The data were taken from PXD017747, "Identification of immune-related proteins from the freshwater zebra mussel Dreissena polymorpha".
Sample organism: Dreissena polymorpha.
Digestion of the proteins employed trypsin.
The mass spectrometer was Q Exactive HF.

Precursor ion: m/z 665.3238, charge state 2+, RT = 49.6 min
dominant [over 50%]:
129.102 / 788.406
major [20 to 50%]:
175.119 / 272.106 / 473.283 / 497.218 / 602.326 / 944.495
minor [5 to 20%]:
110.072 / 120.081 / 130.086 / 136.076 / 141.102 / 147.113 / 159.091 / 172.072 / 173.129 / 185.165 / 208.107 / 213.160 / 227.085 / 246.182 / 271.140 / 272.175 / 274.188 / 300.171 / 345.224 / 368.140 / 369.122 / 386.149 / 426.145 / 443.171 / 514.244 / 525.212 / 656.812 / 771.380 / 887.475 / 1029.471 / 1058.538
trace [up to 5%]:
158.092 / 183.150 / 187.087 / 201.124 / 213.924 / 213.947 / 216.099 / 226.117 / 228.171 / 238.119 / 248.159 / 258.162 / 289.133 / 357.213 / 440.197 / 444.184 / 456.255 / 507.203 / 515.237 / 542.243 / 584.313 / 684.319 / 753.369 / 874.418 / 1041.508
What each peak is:
- 788.41: y6
- 944.50: y8
- 175.12: y1
- 602.33: y5
- 272.11: b2
- 473.28: y4
- 1058.54: y9
- 514.24: a5
- 369.12: b3-NH3
- 887.48: y7
- 159.09: W immonium
- 345.22: y3
- 443.17: b4
- 386.15: b3
- 426.15: b4-NH3
- 525.21: b5-NH3
- 368.14: b3-H2O
- 271.14: int NGV
- 771.38: y6-NH3
- 274.19: y2
- 656.81: precursor-NH3++
- 172.07: int NG
- 158.09: y1-NH3
- 542.24: b5
- 1041.51: y9-NH3
- 456.26: y4-NH3
- 584.31: y5-H2O
- 444.18: int WEQ
Hits: {"C(pyrocam)KNGVWEQAVR": "75%"}
Neutral mass: 1328.633 Da